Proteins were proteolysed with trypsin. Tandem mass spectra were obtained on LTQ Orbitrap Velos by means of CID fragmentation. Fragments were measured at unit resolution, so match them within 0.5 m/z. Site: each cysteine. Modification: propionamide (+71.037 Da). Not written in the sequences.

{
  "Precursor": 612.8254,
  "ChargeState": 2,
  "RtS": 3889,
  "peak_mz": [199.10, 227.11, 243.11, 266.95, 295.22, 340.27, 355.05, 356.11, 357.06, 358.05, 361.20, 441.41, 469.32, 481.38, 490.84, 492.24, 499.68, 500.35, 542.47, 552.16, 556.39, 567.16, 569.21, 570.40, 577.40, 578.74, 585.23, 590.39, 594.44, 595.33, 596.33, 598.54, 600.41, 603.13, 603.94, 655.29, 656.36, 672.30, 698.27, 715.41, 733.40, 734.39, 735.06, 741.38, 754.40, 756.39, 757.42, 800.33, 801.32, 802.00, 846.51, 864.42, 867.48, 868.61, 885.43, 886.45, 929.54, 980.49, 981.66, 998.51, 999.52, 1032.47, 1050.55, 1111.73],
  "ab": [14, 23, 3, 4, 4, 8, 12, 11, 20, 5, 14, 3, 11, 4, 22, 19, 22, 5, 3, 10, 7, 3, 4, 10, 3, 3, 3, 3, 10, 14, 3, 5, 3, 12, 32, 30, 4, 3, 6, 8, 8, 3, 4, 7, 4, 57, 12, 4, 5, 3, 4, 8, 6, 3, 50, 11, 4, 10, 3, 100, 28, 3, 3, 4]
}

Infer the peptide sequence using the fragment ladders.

Precursor m/z = 612.8254, charge = 2+, neutral mass = 1223.636 Da.

Reading the y ions from the C-terminus, with water plus a proton (19.018) as the start:
y2 361.20: +342.18 = a gap that fits R + W (order open)
y3 492.24: +131.04 = M
y4 655.29: +163.05 = Y
y5 756.39: +101.10 = T
y6 885.43: +129.04 = E
y7 998.51: +113.08 = L/I
How far from the last y ion to MH+? 226.13 = a gap that fits E + P, or L/I + L/I (order open)

b ions in order from the N-terminus, measured from a proton (1.007):
b2 227.11: +226.10 = a gap that fits E + P, or L/I + L/I (order open)
b3 340.27: +113.16 = L/I
b4 469.32: +129.05 = E
b5 570.40: +101.08 = T
b6 733.40: +163.00 = Y
b7 864.42: +131.02 = M
b8 1050.55: +186.13 = W
The gap from the last b ion to the whole peptide (MH+, less water) is 156.08, which corresponds to R

Result: (226.10 Da)LETYMWR, incomplete where a mass is shown. Leu and Ile weigh the same, so both are written L.

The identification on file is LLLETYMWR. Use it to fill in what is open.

LL weighs 226.168, for the gap of 226.10.
Peptide mass: 1223.637 Da (calculated).

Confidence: 99%
Assigned peaks: 199.10 a2, 227.11 b2, 340.27 b3, 361.20 y2, 469.32 b4, 490.84 y7-H2O^2+, 492.24 y3, 499.68 y7^2+, 556.39 y8^2+, 570.40 b5, 603.94 parent-H2O^2+, 655.29 y4, 656.36 y4 isotope, 715.41 b6-H2O, 733.40 b6, 734.39 b6 isotope, 756.39 y5, 757.42 y5 isotope, 846.51 b7-H2O, 864.42 b7, 867.48 y6-H2O, 868.61 y6-H2O isotope, 885.43 y6, 886.45 y6 isotope, 980.49 y7-H2O, 981.66 y7-H2O isotope, 998.51 y7, 999.52 y7 isotope, 1032.47 b8-H2O, 1050.55 b8